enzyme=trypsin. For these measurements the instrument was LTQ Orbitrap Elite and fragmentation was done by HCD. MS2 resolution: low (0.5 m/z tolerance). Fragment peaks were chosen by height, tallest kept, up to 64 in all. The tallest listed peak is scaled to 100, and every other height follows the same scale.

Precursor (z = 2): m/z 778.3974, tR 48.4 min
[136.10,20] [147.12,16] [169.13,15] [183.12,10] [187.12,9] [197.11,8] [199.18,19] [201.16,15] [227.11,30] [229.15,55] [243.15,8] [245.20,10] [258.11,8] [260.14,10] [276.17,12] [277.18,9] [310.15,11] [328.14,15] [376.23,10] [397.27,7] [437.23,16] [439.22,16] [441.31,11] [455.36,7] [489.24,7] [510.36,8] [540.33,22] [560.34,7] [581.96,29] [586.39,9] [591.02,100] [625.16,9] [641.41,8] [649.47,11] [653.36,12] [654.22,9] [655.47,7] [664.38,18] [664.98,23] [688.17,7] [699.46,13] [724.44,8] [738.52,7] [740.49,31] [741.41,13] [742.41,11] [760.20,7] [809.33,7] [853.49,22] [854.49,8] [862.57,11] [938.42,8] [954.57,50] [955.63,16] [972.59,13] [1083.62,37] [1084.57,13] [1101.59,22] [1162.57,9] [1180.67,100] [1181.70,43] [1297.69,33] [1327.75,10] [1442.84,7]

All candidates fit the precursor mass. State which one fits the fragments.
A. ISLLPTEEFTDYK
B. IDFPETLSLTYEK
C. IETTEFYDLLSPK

Option B, IDFPETLSLTYEK.

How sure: secure
What each peak is:
591.02 → y10++
1180.67 → y10+
229.15 → b2+
954.57 → y8+
1181.70 → y10+ M+1
1083.62 → y9+
740.49 → y6+
581.96 → y10-H2O++
853.49 → y7+
540.33 → y4+
136.10 → imm(Y)
664.38 → y11++
955.63 → y8+ M+1
439.22 → y3+
147.12 → y1+
201.16 → a2+
741.41 → y6+ M+1
1084.57 → y9+ M+1
653.36 → y5+
276.17 → y2+
376.23 → b3+
1327.75 → y11+
1162.57 → y10-H2O+
258.11 → y2-H2O+
854.49 → y7+ M+1
455.36 → b4-H2O+
1442.84 → y12+